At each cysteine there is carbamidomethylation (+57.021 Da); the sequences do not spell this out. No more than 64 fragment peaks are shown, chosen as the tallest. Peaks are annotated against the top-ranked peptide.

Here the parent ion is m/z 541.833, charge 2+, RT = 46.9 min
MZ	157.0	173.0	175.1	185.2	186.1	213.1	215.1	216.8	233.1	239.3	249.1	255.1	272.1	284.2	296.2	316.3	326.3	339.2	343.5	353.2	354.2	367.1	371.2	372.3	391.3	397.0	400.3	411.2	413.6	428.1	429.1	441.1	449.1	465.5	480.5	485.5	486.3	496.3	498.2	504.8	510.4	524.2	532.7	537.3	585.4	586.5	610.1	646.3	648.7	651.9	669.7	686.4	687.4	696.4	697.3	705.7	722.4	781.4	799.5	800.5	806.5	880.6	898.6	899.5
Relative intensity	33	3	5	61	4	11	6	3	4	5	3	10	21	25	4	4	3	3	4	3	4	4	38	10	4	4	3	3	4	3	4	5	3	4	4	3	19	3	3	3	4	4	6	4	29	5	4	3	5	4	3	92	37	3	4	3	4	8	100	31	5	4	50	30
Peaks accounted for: a2 or y1-H2O = 157.0 | y1 = 175.1 | b2 = 185.2 | y2-NH3 = 255.1 | y2 = 272.1 | b3 = 284.2 | y3-H2O = 353.2 | y3-NH3 = 354.2 | y3 = 371.2 | y3 13C = 372.3 | y4 = 486.3 | y5 = 585.4 | y5 13C = 586.5 | y6 = 686.4 | y6 13C = 687.4 | y7 = 799.5 | y7 13C = 800.5 | y8 = 898.6 | y8 13C = 899.5
Peptide call: AIVLTVDVPR, probability 99%
Matched intensity: 77%; Bond coverage: 8 of 9; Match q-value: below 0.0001; Precursor neutral mass: 1081.651 Da; Order not fixed by the main ion series: A1-I2

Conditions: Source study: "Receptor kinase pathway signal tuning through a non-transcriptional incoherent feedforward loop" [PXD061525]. Taxonomy: Arabidopsis thaliana. The sample was digested using trypsin. Measured on Orbitrap Fusion. Fragments were measured at unit resolution, so match them within 0.5 m/z.